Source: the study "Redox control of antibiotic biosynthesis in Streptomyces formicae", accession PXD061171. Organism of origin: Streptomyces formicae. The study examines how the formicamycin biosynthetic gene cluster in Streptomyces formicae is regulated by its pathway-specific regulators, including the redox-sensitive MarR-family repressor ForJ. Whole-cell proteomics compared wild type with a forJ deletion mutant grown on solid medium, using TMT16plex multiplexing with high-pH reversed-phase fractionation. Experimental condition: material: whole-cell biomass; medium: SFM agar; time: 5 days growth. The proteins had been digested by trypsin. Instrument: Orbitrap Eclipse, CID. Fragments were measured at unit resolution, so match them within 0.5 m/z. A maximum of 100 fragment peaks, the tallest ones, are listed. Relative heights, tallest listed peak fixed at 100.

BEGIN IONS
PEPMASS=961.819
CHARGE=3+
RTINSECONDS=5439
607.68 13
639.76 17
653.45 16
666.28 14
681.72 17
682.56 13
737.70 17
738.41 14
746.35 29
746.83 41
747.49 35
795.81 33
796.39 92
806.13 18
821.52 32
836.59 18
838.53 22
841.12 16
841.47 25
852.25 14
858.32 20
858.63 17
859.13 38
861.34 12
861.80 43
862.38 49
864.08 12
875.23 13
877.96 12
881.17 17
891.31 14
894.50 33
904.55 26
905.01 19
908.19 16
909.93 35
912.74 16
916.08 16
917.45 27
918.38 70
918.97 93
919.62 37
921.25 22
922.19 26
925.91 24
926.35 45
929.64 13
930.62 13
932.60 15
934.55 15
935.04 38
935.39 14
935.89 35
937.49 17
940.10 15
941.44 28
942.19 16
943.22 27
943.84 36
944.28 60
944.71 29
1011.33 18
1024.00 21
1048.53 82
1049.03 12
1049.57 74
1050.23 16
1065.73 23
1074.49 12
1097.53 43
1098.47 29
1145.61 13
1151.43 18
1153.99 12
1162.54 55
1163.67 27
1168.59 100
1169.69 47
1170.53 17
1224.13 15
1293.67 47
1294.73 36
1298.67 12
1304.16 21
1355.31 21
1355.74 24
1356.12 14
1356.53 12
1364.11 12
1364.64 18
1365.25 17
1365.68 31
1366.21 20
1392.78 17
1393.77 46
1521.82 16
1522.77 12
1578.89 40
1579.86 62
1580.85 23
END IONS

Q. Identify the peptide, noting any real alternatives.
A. [TMTpro]-STWAAFEAHGEVMNPLTATYLNR
Chance of being right: 99%
Other contenders: nothing close

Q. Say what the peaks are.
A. b8 1168.59 | b12²⁺ 796.39 | y9 1048.53 | b14²⁺ 918.38 | y10 1162.54 | b8 13C 1169.69 | y11 1293.67 | b13²⁺ 861.80 | b7 1097.53 | b11²⁺ 746.83 | y14 1578.89 | y11 13C 1294.73 | b5 821.52 | b7 13C 1098.47 | y10 13C 1163.67 | y7 838.53 | b22²⁺ 1355.31 | y15²⁺ 858.32 | y12 1392.78 | y13 1521.82 | b9²⁺ 653.45 | y5 666.28 | y10-NH3 1145.61 | b17²⁺ 1074.49 | y13 13C 1522.77

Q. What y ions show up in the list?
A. y5, y7, y9, y10, y11, y12, y13, y14 and y15.

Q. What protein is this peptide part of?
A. Corrinoid adenosyltransferase (KY5_5498c, A0A291QG72), residues 141 to 163.